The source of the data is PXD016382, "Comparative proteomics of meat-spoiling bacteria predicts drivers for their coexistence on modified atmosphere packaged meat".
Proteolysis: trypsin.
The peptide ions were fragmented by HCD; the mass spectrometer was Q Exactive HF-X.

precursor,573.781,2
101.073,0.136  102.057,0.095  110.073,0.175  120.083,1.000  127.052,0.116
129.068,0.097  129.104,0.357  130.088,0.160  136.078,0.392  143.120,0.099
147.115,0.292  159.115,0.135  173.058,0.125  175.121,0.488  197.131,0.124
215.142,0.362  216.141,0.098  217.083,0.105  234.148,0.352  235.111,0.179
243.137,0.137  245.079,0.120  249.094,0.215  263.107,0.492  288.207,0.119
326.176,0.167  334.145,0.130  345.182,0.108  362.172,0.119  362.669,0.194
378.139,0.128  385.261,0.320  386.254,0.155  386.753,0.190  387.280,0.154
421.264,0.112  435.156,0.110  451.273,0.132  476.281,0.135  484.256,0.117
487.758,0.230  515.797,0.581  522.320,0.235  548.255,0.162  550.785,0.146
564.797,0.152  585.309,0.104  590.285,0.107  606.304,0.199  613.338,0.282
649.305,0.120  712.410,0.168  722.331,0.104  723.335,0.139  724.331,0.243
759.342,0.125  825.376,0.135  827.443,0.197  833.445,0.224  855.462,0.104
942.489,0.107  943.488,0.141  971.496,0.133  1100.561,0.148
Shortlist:
1. GDFDVHLESK - 99%
Mods: none
Chemical formula: C50H75N13O18
Intensity explained: 30%
Bond coverage: 7 of 9
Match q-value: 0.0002
From protein: histidine kinase (RAK27_01160, A0AAW9JX31)
Position in protein: 203-212
Measured neutral mass: 1145.547 Da
Order taken from the database: G1-D2, L7-E8
Fragment ions:
101.073,0.136 [n/a]  102.057,0.095 [imm. E]  110.073,0.175 [imm. H]  120.083,1.000 [imm. F]  127.052,0.116 [n/a]
129.068,0.097 [n/a]  129.104,0.357 [y1-H2O]  130.088,0.160 [y1-NH3]  136.078,0.392 [n/a]  143.120,0.099 [n/a]
147.115,0.292 [y1]  159.115,0.135 [n/a]  173.058,0.125 [b2]  175.121,0.488 [n/a]  197.131,0.124 [n/a]
215.142,0.362 [n/a]  216.141,0.098 [n/a]  217.083,0.105 [n/a]  234.148,0.352 [y2]  235.111,0.179 [n/a]
243.137,0.137 [n/a]  245.079,0.120 [n/a]  249.094,0.215 [n/a]  263.107,0.492 [n/a]  288.207,0.119 [n/a]
326.176,0.167 [n/a]  334.145,0.130 [n/a]  345.182,0.108 [y3-H2O]  362.172,0.119 [n/a]  362.669,0.194 [n/a]
378.139,0.128 [n/a]  385.261,0.320 [n/a]  386.254,0.155 [n/a]  386.753,0.190 [n/a]  387.280,0.154 [n/a]
421.264,0.112 [n/a]  435.156,0.110 [b4]  451.273,0.132 [n/a]  476.281,0.135 [y4]  484.256,0.117 [n/a]
487.758,0.230 [y8 2+]  515.797,0.581 [n/a]  522.320,0.235 [n/a]  548.255,0.162 [n/a]  550.785,0.146 [n/a]
564.797,0.152 [n/a]  585.309,0.104 [n/a]  590.285,0.107 [n/a]  606.304,0.199 [n/a]  613.338,0.282 [y5]
649.305,0.120 [n/a]  712.410,0.168 [y6]  722.331,0.104 [n/a]  723.335,0.139 [n/a]  724.331,0.243 [n/a]
759.342,0.125 [n/a]  825.376,0.135 [n/a]  827.443,0.197 [y7]  833.445,0.224 [n/a]  855.462,0.104 [n/a]
942.489,0.107 [n/a]  943.488,0.141 [n/a]  971.496,0.133 [n/a]  1100.561,0.148 [n/a]
Likely co-fragmented peptide: M[Oxidation]TELQGTSGFEHPIR, 3+, precursor 573.62. Ions: y1 175.12, b2 249.09, y2 288.21, b3 378.14, y3 385.26, y4 522.32, y7 855.46, y8 942.49, y10 1100.56